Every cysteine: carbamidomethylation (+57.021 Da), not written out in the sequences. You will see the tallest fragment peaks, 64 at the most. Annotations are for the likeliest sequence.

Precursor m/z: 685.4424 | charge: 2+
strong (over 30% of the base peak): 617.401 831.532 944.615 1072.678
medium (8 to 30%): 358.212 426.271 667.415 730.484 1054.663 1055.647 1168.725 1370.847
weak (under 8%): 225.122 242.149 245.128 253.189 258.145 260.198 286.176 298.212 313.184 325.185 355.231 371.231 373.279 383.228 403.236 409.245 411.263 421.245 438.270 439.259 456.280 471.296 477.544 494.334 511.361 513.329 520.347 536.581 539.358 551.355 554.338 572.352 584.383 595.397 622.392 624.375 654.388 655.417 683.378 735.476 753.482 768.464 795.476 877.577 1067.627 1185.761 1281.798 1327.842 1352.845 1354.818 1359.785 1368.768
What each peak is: 260.198: y2, 373.279: y3, 520.347: y4, 617.401: y5, 730.484: y6, 831.532: y7, 944.615: y8, 1072.678: y9, 1185.761: y10, 298.212: b3, 426.271: b4, 539.358: b5, 753.482: b7, 1054.663: y9-H2O, 1055.647: y9-NH3, 1168.725: y10-NH3, 584.383: y10-H2O²⁺, 1281.798: y11-NH3, 409.245: b4-NH3, 622.392: b6-H2O, 735.476: b7-H2O, 511.361: a5, 242.149: int LQ, 245.128: int PF, 355.231: int LLQ, 358.212: int IPF, 456.280: int LQIT, 471.296: int IPFL
Candidate: ALLQITIPFLLK [very high]
Elemental formula: C68H116N14O15
Monoisotopic mass: 1368.8745 Da
Precursor error: -3.1 ppm
Matched intensity: 78%
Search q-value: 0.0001
Neutral mass: 1368.870 Da
Cleavage: one end was not made by the enzyme

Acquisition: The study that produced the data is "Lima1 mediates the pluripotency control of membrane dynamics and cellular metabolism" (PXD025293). Biological source: Mus musculus. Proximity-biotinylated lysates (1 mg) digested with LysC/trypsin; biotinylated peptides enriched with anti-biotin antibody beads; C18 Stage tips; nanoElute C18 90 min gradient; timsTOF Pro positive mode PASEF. Recorded for this sample: treatment: proximity-dependent biotinylation of Lima1 interactors; extract: anti-biotin antibody enrichment of biotinylated peptides. The digest was prepared with trypsin. Run on timsTOF Pro. Fragment peaks have been charge-reduced to 1+ wherever their charge could be determined.